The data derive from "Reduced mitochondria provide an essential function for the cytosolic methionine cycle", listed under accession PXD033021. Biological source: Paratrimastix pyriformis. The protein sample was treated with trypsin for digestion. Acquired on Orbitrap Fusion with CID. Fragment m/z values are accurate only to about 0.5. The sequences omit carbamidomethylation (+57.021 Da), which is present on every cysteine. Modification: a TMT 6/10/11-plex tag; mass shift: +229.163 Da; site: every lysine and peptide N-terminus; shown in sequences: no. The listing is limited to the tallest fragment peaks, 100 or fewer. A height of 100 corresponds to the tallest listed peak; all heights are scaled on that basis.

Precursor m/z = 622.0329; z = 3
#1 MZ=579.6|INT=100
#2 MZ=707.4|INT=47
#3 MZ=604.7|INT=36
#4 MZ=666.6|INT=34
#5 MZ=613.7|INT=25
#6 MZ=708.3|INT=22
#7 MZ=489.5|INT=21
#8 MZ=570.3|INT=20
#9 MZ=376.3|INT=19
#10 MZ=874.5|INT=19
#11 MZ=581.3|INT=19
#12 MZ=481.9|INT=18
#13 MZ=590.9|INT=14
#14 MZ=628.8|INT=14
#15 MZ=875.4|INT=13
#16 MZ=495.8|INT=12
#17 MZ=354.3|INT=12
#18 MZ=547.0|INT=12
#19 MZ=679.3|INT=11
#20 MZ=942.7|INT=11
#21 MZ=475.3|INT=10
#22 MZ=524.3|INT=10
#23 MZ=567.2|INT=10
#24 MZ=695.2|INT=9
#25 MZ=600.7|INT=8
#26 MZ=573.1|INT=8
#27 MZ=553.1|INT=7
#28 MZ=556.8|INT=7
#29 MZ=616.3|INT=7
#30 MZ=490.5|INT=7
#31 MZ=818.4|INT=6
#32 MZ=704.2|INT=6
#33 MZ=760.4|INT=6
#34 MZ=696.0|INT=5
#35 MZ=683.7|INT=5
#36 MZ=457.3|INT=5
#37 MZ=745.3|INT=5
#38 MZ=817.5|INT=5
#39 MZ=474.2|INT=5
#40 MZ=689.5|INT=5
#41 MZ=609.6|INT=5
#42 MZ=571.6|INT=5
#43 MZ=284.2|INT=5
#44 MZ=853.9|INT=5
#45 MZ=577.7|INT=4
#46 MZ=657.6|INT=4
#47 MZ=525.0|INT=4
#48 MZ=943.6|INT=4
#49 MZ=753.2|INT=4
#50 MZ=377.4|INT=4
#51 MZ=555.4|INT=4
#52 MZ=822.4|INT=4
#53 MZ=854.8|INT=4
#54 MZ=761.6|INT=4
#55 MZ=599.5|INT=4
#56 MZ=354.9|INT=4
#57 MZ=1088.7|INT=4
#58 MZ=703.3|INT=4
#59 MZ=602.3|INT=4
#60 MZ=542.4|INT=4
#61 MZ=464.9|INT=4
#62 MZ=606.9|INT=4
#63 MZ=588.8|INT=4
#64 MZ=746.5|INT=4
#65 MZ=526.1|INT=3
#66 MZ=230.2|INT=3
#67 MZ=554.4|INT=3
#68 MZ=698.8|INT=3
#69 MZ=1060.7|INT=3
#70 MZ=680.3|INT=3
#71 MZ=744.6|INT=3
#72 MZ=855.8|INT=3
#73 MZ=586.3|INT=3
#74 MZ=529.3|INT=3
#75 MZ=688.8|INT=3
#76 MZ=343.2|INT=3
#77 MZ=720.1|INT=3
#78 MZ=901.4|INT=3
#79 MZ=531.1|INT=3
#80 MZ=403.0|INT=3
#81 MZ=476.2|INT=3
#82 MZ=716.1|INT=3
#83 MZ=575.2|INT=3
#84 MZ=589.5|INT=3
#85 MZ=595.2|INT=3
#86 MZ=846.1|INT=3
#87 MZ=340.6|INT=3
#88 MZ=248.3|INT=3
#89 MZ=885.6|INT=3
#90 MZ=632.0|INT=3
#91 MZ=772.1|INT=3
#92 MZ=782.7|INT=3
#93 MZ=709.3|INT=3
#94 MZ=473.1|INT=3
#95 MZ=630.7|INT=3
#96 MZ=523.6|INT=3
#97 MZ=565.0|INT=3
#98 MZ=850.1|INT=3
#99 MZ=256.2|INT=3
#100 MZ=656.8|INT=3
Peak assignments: b5^2 = 354.3 | y1 = 376.3 | y1 iso1 = 377.4 | y2 = 475.3 | y2 iso1 = 476.2 | b7^2 = 495.8 | b8^2 = 524.3 | b4 or y9-H2O^2 = 570.3 | y9^2 = 579.6 | b10^2 = 581.3 | y3-H2O = 586.3 | a5 = 679.3 | b12^2 or y11-H2O^2 = 695.2 | b5 = 707.4 | b5 iso1 = 708.3 | y5 = 760.4 | y6 = 817.5 | y7 = 874.5 | y7 iso1 = 875.4
First choice: AVGLHPWGGGVEVK, probability 99%
Modifications: only the fixed ones | Elemental formula: C81[13C]8H140N20[15N]2O21 | Mass error: -0.2 ppm | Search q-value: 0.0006 | Protein match: Uncharacterized protein (PAPYR_2037, A0ABQ8USP7)